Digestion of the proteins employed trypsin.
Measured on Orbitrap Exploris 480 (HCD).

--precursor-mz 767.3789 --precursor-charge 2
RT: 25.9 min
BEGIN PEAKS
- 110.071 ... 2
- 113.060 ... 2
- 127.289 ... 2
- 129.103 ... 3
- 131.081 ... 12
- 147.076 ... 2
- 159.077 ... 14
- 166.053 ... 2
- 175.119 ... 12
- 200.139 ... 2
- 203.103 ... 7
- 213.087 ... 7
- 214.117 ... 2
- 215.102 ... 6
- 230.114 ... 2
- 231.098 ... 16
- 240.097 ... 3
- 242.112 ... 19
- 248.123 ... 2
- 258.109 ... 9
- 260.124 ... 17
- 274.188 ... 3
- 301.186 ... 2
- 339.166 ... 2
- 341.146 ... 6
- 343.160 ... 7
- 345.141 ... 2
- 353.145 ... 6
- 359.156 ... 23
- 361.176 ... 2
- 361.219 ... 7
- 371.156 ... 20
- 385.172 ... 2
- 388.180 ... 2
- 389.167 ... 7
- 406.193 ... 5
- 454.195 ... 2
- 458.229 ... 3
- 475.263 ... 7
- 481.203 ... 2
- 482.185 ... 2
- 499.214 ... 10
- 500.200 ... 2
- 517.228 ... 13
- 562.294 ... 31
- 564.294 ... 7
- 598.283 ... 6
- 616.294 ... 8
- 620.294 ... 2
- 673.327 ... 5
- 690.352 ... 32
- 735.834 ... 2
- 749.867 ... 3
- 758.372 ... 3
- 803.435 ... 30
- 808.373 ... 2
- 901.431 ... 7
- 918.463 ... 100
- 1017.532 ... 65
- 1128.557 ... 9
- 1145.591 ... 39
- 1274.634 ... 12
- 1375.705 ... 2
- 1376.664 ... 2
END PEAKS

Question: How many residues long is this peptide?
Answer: Number of residues: 14.

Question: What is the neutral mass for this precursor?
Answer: From (m/z − 1.00728) × 2 we get 1532.743 Da.

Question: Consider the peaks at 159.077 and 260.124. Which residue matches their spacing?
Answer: Here the gap is 101.047, a match for threonine (T) with its residue mass of 101.048.

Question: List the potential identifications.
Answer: SATEQVDLQSNSVR
Estimated probability: 99%

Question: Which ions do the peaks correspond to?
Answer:
- y(1), 175.119
- y(2), 274.188
- y(3), 361.219
- y(4), 475.263
- y(5), 562.294
- y(6), 690.352
- y(7), 803.435
- y(8), 918.463
- y(9), 1017.532
- y(10), 1145.591
- y(11), 1274.634
- b(2), 159.077
- b(3), 260.124
- b(4), 389.167
- b(5), 517.228
- b(6), 616.294
- y(6)-NH3, 673.327
- y(8)-NH3, 901.431
- y(10)-NH3, 1128.557
- y(10)-H2O++, 564.294
- b(3)-H2O, 242.112
- b(4)-H2O, 371.156
- b(5)-H2O, 499.214
- b(5)-NH3, 500.200
- b(6)-H2O, 598.283
- a(2), 131.081
- precursor-H2O++, 758.372
- internal TE-CO, 203.103
- internal TE-H2O, 213.087
- internal VD, 215.102
- internal EQ-CO, 230.114
- internal TE, 231.098
- internal EQ-H2O, 240.097
- internal EQ, 258.109
- internal TEQ-H2O, 341.146
- internal QVD, 343.160
- internal TEQ, 359.156
- internal SNSV, 388.180

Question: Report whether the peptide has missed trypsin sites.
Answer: Missed cleavages: none.

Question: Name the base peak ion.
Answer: The ion observed at m/z 918.463 is y(8). It represents the last 8 residues (DLQSNSVR), charge 1+.

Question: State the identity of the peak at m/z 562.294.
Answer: What appears at m/z 562.294 is y(5), namely the last 5 residues (SNSVR), charge 1+.

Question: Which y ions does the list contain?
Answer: y1, y2, y3, y4, y5, y6, y7, y8, y9, y10 and y11.